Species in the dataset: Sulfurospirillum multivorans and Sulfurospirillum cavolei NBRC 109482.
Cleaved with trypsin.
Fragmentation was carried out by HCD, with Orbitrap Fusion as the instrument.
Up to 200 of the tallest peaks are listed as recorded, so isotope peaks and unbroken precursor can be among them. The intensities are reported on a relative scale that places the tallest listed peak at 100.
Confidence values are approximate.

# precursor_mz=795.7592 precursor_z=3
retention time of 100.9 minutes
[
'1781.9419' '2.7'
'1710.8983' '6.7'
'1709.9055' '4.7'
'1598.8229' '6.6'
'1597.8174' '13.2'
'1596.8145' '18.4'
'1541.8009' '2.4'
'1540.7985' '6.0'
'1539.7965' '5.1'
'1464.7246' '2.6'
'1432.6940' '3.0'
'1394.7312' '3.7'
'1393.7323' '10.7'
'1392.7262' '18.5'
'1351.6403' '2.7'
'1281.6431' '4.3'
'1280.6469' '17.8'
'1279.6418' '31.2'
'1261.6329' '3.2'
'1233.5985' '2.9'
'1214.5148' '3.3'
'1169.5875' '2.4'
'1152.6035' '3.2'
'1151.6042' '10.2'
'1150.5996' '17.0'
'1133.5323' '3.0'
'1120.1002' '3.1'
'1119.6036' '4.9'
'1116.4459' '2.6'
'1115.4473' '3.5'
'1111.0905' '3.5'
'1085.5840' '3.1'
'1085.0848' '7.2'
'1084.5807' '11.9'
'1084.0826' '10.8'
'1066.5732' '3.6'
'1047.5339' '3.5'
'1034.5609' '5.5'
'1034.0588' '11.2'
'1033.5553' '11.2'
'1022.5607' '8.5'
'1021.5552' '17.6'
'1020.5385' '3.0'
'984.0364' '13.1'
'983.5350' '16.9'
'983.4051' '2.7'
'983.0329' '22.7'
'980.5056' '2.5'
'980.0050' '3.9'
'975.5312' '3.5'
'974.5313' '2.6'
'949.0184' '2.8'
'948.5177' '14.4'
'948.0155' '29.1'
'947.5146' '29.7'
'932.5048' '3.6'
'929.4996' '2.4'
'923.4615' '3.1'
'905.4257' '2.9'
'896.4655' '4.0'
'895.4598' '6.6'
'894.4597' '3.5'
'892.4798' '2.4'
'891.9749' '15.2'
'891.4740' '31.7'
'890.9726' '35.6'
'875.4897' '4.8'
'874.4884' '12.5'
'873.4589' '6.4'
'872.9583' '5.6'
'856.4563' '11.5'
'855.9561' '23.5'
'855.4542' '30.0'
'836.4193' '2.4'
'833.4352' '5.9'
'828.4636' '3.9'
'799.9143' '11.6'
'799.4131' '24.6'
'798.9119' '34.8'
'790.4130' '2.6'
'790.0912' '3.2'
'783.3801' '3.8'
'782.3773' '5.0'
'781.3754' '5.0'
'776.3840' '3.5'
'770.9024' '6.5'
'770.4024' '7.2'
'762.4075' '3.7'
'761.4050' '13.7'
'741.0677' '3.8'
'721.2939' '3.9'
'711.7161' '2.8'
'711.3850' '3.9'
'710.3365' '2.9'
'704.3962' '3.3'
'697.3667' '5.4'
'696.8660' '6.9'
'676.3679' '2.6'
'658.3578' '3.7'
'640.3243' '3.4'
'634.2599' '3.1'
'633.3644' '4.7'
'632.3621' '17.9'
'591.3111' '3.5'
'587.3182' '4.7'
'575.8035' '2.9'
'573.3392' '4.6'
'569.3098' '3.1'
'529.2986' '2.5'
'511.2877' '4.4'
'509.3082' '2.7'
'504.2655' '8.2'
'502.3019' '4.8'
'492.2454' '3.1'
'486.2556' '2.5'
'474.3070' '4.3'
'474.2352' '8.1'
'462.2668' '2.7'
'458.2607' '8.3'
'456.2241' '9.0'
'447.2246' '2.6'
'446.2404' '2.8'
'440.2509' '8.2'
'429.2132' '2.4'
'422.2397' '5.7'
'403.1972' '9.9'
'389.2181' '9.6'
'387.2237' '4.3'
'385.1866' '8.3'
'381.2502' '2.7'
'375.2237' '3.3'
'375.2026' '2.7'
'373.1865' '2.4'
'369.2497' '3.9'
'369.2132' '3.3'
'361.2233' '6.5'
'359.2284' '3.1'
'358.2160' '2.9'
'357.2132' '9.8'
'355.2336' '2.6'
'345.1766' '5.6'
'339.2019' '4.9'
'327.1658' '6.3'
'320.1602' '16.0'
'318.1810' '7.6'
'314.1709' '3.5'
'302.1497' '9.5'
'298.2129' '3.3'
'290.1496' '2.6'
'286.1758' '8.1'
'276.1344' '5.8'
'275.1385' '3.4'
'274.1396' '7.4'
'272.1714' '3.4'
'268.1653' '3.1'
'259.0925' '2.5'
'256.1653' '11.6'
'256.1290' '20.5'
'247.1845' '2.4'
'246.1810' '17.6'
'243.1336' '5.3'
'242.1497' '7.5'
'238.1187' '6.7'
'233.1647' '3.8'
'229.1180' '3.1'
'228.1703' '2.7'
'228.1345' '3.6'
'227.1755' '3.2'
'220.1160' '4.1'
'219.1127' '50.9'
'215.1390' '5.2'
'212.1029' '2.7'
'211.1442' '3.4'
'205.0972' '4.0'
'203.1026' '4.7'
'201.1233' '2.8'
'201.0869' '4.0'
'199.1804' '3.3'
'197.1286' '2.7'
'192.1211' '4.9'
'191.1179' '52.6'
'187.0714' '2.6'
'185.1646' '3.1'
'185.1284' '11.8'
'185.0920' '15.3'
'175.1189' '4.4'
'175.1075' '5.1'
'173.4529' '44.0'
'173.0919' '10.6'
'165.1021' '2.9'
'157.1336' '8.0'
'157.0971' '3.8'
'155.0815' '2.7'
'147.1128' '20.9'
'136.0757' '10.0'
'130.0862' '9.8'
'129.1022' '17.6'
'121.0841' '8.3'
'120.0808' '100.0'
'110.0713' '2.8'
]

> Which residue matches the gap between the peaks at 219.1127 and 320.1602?
The difference is 101.0475, which corresponds to threonine (T), residue mass 101.0477.

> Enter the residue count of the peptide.
Number of residues: 21.

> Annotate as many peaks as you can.
147.1128 → y1
246.1810 → y2
375.2237 → y3
504.2655 → y4
632.3621 → y5
761.4050 → y6
874.4884 → y7
1021.5552 → y8
511.2877 → y8++
1150.5996 → y9
575.8035 → y9++
1279.6418 → y10
640.3243 → y10++
1392.7262 → y11
696.8660 → y11++
1539.7965 → y12
770.4024 → y12++
1596.8145 → y13
798.9119 → y13++
1709.9055 → y14
855.4542 → y14++
890.9726 → y15++
947.5146 → y16++
983.0329 → y17++
1033.5553 → y18++
1084.0826 → y19++
1119.6036 → y20++
219.1127 → b2
320.1602 → b3
492.2454 → b5
676.3679 → b7
129.1022 → y1-H2O
130.0862 → y1-NH3
228.1703 → y2-H2O
357.2132 → y3-H2O
486.2556 → y4-H2O
1261.6329 → y10-H2O
302.1497 → b3-H2O
403.1972 → b4-H2O
474.2352 → b5-H2O
587.3182 → b6-H2O
658.3578 → b7-H2O
828.4636 → b9-H2O
975.5312 → b10-H2O
932.5048 → b17-H2O++
191.1179 → a2
155.0815 → internal AT-H2O
157.1336 → internal AL-CO
173.0919 → internal AT
175.1075 → internal TT-CO
185.0920 → internal TT-H2O
185.1284 → internal AL
201.1233 → internal EV-CO
203.1026 → internal TT
205.0972 → internal GF
215.1390 → internal IE-CO
229.1180 → internal EV
242.1497 → internal ALG
243.1336 → internal IE
256.1290 → internal ATT-H2O
256.1653 → internal ALA
259.0925 → internal EE
268.1653 → internal TAL-H2O
274.1396 → internal ATT
286.1758 → internal TAL
298.2129 → internal LAL
318.1810 → internal LGF
345.1766 → internal ATTA
355.2336 → internal LALG
369.2497 → internal ALAL
387.2237 → internal TTAL
389.2181 → internal ALGF
447.2246 → internal GFIE
120.0808 → F immonium
121.0841 → F immonium 13C
192.1211 → a2 13C
220.1160 → b2 13C
247.1845 → y2 13C
358.2160 → y3-H2O 13C
633.3644 → y5 13C
697.3667 → y11++ 13C
762.4075 → y6 13C
770.9024 → y12++ 13C
799.4131 → y13++ 13C
799.9143 → y13++ 13C2
855.9561 → y14++ 13C
856.4563 → y14++ 13C2
875.4897 → y7 13C
891.4740 → y15++ 13C
891.9749 → y15++ 13C2
892.4798 → y15++ 13C3
948.0155 → y16++ 13C
948.5177 → y16++ 13C2
949.0184 → y16++ 13C3
983.5350 → y17++ 13C
984.0364 → y17++ 13C2
1022.5607 → y8 13C
1034.0588 → y18++ 13C
1034.5609 → y18++ 13C2
1084.5807 → y19++ 13C
1085.0848 → y19++ 13C2
1085.5840 → y19++ 13C3
1120.1002 → y20++ 13C
1151.6042 → y9 13C
1152.6035 → y9 13C2
1280.6469 → y10 13C
1281.6431 → y10 13C2
1393.7323 → y11 13C
1394.7312 → y11 13C2
1540.7985 → y12 13C
1541.8009 → y12 13C2
1597.8174 → y13 13C
1598.8229 → y13 13C2
1710.8983 → y14 13C

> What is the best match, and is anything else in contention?
FATTALALGFIEEFLEKEEVK
How sure: almost certain

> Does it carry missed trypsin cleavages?
The number of missed sites is 1: after K17.